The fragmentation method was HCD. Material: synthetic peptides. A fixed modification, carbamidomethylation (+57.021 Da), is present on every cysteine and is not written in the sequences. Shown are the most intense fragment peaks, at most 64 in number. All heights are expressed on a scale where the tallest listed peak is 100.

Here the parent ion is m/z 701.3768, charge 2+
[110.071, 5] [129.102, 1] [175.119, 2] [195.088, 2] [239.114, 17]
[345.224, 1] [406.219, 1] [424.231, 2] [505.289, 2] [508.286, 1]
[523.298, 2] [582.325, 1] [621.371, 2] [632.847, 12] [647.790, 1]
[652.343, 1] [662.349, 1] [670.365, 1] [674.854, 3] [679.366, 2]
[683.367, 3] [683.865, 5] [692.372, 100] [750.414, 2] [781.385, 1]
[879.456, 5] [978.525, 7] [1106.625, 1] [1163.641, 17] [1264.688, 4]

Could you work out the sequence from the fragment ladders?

Converting the precursor at m/z 701.3768 (2+) to neutral mass gives 1400.739 Da.

y series, read from the C-terminus, beginning at water plus a proton (19.018):
y1 175.119: +156.101 = R
y3 345.224: +170.105 = tentatively A + V, or G + L/I, order unknown
y4 508.286: +163.062 = Y
y5 621.371: +113.085 = L/I
y6 750.414: +129.043 = E
y7 879.456: +129.042 = E
y8 978.525: +99.069 = V
y9 1106.625: +128.100 = K
y10 1163.641: +57.016 = G
y11 1264.688: +101.047 = T
Remaining mass between the last y ion and MH+: 137.06 = H

b-ion ladder, read starting at the N-terminus, from a single proton (1.007):
b2 239.114: +238.107 = tentatively H + T, order unknown
b4 424.231: +185.117 = tentatively G + K, order unknown
b5 523.298: +99.067 = V
b6 652.343: +129.045 = E
b7 781.385: +129.042 = E

That gives HTGKVEELY<gap 170.105>R; these steps do not settle the rest. I and L are not distinguished.

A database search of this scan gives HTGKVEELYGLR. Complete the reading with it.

GL accounts for the 170.105 gap (calc. 170.106).
Its calculated mass is 1400.741 Da, and the precursor gives 1400.739.

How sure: 0.99
What each peak is:
immonium H: 110.071
y1: 175.119
b2: 239.114
y3: 345.224
b4-H2O: 406.219
b4: 424.231
b5-H2O: 505.289
y4: 508.286
b5: 523.298
y10++: 582.325
y5: 621.371
y11++: 632.847
b6: 652.343
p-H2O++: 692.372
y6: 750.414
b7: 781.385
y7: 879.456
y8: 978.525
y9: 1106.625
y10: 1163.641
y11: 1264.688